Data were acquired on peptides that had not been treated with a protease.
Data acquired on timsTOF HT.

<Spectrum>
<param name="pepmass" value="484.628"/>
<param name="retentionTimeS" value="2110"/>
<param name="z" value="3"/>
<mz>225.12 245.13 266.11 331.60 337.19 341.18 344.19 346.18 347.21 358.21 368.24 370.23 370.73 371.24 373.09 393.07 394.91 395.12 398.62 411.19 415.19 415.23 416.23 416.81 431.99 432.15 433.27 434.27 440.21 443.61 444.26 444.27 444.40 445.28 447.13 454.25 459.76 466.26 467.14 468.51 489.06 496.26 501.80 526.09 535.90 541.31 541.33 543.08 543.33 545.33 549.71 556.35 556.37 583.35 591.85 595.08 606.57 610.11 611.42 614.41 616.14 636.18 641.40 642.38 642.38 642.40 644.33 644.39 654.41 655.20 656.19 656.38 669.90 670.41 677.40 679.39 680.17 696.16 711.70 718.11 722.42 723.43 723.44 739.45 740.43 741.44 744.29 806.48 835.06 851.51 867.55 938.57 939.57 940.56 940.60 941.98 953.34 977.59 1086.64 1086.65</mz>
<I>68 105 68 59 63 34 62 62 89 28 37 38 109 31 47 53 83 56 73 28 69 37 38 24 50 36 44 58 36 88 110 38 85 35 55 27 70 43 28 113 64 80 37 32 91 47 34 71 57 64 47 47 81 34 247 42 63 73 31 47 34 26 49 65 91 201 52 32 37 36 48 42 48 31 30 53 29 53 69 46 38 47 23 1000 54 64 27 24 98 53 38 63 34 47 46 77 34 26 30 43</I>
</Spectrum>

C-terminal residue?
Arginine (R).

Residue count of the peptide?
It has 14 residues.

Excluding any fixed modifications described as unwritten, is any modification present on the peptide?
Nope.

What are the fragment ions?
347.21 int(FAK)
358.21 y3-NH3+
370.23 y7++
394.91 y11+++
415.23 y4-NH3+
434.27 y8++
541.31 int(PFAKP)
543.33 y10++
545.33 y5+
591.85 y11++
641.40 y12++
642.40 y6+
669.90 y13++
722.42 y7-NH3+
739.45 y7+
867.55 y8+
938.57 y9+

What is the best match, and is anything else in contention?
LGVPFAKPPLGSLR (confidence 0.99)